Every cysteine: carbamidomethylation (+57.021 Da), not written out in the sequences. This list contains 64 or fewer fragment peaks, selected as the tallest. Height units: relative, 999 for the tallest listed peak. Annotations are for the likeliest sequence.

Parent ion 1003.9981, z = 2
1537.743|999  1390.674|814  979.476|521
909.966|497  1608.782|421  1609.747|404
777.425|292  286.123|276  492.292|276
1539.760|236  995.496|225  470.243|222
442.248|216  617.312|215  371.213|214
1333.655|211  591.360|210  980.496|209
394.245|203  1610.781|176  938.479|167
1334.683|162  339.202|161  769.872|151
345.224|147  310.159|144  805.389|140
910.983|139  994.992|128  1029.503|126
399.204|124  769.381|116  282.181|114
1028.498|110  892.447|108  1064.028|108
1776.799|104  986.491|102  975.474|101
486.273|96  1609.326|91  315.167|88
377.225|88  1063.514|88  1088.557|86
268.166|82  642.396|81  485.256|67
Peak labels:
345.224 y3
492.292 y4
591.360 y5
777.425 y7
892.447 y8
979.476 y9
1333.655 y10
1390.674 y11
1537.743 y12
769.381 y12(2+)
1608.782 y13
909.966 y15(2+)
938.479 y16(2+)
286.123 b3
399.204 b4
470.243 b5
617.312 b6
1028.498 b8
371.213 a4
442.248 a5
994.992 p-H2O(2+)
268.166 int GPL
282.181 int PLA
339.202 int GPLA
486.273 int PLAFG
995.496 p-H2O(2+) iso1
1029.503 b8 iso1
First choice: MGPLAFGK[Biotin]SDGEVFLGR
Probability: 90%
Mods: biotinylation on K8 | Chemical formula: C90H139N23O25S2 | Calculated monoisotopic mass: 2005.9754 Da | Intensity explained: 70% | Backbone bonds with an ion: 13 of 16

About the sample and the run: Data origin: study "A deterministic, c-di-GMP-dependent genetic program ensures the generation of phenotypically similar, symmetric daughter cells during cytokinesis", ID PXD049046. The analysed material came from Myxococcus xanthus. The study asks how the diguanylate cyclase DmxA is recruited to the cell division site in Myxococcus xanthus and how its cytokinesis-timed c-di-GMP burst yields phenotypically similar daughter cells. Proximity labelling with miniTurbo-tagged baits (DmxA, FtsK) versus an sfGFP-miniTurbo control was used in cephalexin-treated cells to find divisome partners. Sample conditions: material: cells; treatment: biotin 100 µM and cephalexin 35 µg/ml; time: 4 h; medium: 1% CTT liquid medium; extract: streptavidin enrichment of biotinylated proteins, on-bead tryptic digest. The protease here was trypsin. Spectra were recorded on Orbitrap Exploris 480 using HCD fragmentation.